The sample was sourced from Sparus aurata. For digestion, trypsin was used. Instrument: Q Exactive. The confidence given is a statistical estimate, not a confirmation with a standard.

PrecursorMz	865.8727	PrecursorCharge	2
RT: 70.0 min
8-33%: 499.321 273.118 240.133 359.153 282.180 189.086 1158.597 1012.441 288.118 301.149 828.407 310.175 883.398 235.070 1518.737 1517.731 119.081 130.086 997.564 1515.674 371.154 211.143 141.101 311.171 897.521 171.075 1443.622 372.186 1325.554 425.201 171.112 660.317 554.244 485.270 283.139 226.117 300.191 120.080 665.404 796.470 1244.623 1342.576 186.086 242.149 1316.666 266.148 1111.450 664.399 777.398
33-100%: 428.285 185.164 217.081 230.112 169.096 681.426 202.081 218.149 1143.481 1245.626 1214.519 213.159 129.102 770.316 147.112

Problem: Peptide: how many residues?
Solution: Peptide length = 15 residues.

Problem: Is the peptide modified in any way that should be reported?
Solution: No, none to report.

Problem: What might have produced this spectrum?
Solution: SEATQAMELSEEDYK [firm, 99%]

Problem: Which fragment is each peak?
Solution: 147.112 [y1+], 310.175 [y2+], 425.201 [y3+], 554.244 [y4+], 770.316 [y6+], 883.398 [y7+], 1012.441 [y8+], 1143.481 [y9+], 1214.519 [y10+], 1342.576 [y11+], 1443.622 [y12+], 217.081 [b2+], 288.118 [b3+], 129.102 [y1-H2O+], 130.086 [y1-NH3+], 1325.554 [y11-NH3+], 371.154 [b4-H2O+], 189.086 [a2+], 283.139 [int. ATQ-H2O], 301.149 [int. ATQ], 372.186 [int. ATQA]

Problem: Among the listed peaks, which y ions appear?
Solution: y1, y2, y3, y4, y6, y7, y8, y9, y10, y11 and y12.

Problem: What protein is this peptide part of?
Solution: Thioredoxin-like 1 (TXNL1, A0A671V7N9), residues 212 to 226.

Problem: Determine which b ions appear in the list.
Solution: b2 and b3.

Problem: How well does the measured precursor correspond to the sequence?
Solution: -2.5 ppm, based on a calculated m/z of 865.8749.